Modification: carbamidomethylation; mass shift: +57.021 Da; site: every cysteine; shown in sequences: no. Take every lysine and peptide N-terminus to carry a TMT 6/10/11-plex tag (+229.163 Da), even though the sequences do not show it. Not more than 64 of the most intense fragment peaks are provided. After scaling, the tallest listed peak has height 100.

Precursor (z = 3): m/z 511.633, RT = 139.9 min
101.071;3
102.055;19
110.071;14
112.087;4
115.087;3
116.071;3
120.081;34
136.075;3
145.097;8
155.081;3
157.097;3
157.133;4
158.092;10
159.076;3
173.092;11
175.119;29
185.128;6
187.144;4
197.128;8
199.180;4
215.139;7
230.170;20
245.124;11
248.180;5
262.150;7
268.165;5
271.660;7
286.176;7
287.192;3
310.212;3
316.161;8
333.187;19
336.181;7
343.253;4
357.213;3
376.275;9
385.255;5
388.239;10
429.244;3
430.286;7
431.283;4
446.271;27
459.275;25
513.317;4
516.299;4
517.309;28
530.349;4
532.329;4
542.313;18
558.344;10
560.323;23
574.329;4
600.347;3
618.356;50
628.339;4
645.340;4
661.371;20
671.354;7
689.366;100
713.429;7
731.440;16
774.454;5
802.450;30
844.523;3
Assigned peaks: imm E = 102.055; imm R-NH3 = 112.087; internal TA-CO = 145.097; internal TA-H2O = 155.081; internal AL-CO = 157.133; y1-NH3 = 158.092; internal AS = 159.076; internal TA = 173.092; y1 = 175.119; internal AL = 185.128; internal LT-CO = 187.144; internal LT-H2O = 197.128; internal LT = 215.139; cleaved tag = 230.170; y2-NH3 = 245.124; y2 = 262.150; internal LTA-H2O = 268.165; internal LTA = 286.176; b1 = 287.192; y3-NH3 = 316.161; y3 = 333.187; internal TALA = 357.213; b2 = 388.239; y4-NH3 = 429.244; a3 = 431.283; y4 = 446.271; b3 = 459.275; y5 = 517.309; a4 = 532.329; b4-H2O = 542.313; b4 = 560.323; y6-H2O = 600.347; y6 = 618.356; a5 = 661.371; b5-H2O = 671.354; b5 = 689.366; y7-H2O = 713.429; y7 = 731.440; a6 = 774.454; b6 = 802.450; y8 = 844.523
Proposed peptide: GTATELLTALASR
Confidence in the match: 99%
Chemical formula: C63[13C]4H118N17[15N]O22 | Calculated monoisotopic mass: 1531.8773 Da | Protein match: F-box/LRR-repeat protein 8 (Fbxl8, Q8CIG9) | Order taken from the database: none

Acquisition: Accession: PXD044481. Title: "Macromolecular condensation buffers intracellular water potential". The specimen is from Mus musculus. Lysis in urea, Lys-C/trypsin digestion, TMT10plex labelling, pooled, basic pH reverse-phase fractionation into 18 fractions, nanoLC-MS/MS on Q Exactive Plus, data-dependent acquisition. Sample conditions: material: primary lung fibroblasts; tmt channels: control, hypoosmotic, hyperosmotic, low temperature, high temperature (duplicates) mixed in one run. The digest was prepared with trypsin. MS2 fragmentation method: HCD.